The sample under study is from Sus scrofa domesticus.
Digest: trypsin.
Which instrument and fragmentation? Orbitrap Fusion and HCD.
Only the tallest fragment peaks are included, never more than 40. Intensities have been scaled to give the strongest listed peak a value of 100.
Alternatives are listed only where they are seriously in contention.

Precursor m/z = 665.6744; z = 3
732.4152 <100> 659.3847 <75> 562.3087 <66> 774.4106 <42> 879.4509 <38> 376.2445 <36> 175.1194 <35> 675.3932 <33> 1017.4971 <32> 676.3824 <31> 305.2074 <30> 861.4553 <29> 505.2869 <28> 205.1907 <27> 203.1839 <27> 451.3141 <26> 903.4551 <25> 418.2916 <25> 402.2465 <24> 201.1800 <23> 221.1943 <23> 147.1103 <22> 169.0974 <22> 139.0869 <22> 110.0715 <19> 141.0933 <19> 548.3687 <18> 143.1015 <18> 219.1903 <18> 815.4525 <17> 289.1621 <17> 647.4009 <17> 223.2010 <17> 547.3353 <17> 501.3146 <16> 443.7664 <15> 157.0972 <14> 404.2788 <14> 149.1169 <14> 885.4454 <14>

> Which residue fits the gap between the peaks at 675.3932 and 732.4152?
The match is glycine (G): gap 57.0220, residue mass 57.0215.

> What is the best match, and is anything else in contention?
[iTRAQ8plex]-AEGLGM[Oxidation]VNEDGTVINR
Est. probability: 99%

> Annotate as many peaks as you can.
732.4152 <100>[b5] 659.3847 <75>[y6] 562.3087 <66>[b3] 774.4106 <42>[y7] 879.4509 <38>[b6] 376.2445 <36>[b1] 175.1194 <35>[y1] 675.3932 <33>[b4] 1017.4971 <32>[y9] 676.3824 <31>[?] 305.2074 <30>[?] 861.4553 <29>[b6-H2O] 505.2869 <28>[b2] 205.1907 <27>[?] 203.1839 <27>[?] 451.3141 <26>[?] 903.4551 <25>[y8] 418.2916 <25>[?] 402.2465 <24>[y3] 201.1800 <23>[?] 221.1943 <23>[?] 147.1103 <22>[?] 169.0974 <22>[?] 139.0869 <22>[?] 110.0715 <19>[?] 141.0933 <19>[?] 548.3687 <18>[?] 143.1015 <18>[?] 219.1903 <18>[?] 815.4525 <17>[b6-CH4SO] 289.1621 <17>[y2] 647.4009 <17>[a4] 223.2010 <17>[?] 547.3353 <17>[?] 501.3146 <16>[y4] 443.7664 <15>[?] 157.0972 <14>[?] 404.2788 <14>[?] 149.1169 <14>[?] 885.4454 <14>[y8-H2O]